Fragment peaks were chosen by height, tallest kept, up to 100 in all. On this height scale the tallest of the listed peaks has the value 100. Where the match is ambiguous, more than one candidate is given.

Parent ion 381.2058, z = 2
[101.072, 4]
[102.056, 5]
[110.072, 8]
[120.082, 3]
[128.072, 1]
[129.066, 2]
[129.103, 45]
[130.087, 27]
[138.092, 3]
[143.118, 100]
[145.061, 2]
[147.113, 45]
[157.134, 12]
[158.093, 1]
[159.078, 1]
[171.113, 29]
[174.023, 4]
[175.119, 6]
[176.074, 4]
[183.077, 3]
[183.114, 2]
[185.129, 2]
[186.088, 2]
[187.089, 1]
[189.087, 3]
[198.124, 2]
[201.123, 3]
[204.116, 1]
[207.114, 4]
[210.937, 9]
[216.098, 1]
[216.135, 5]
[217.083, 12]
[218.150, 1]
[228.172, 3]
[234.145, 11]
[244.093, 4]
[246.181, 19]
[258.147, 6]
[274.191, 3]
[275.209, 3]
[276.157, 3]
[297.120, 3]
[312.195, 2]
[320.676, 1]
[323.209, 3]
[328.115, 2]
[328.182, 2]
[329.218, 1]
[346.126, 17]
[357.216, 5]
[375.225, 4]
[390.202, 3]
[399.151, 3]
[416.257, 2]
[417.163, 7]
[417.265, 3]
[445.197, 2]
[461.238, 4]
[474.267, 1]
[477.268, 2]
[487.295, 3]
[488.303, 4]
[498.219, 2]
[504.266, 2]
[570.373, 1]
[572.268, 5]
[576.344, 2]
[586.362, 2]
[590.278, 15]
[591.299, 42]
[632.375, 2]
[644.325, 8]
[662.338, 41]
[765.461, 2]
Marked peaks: immonium E at 102.056, y1-H2O at 129.103, y1-NH3 at 130.087, a2 at 143.118, y1 at 147.113, AS internal at 159.078, b2 at 171.113, SE-CO internal at 189.087, SE internal at 217.083, y2-H2O at 228.172, y2 at 246.181, b3 at 258.147, SEE-H2O internal at 328.115, SEE internal at 346.126, y3-H2O at 357.216, y3 at 375.225, ASEE internal at 417.163, SEEV internal at 445.197, b5-H2O at 498.219, y4 at 504.266, y5 at 591.299, y6-H2O at 644.325, y6 at 662.338
Matches: {"VASEEVK": "very strong, 99%"}
Molecular formula: C32H56N8O13
Monoisotopic mass: 760.3967 Da
Mass error: +0.5 ppm
Intensity explained: 70%
Bond coverage: 6 of 6
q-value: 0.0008
Observed mass: 760.397 Da

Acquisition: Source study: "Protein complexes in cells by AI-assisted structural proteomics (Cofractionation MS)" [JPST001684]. Sample species: Bacillus subtilis subsp. subtilis str. 168. The proteins had been digested by trypsin. What were the spectra measured on? Q Exactive.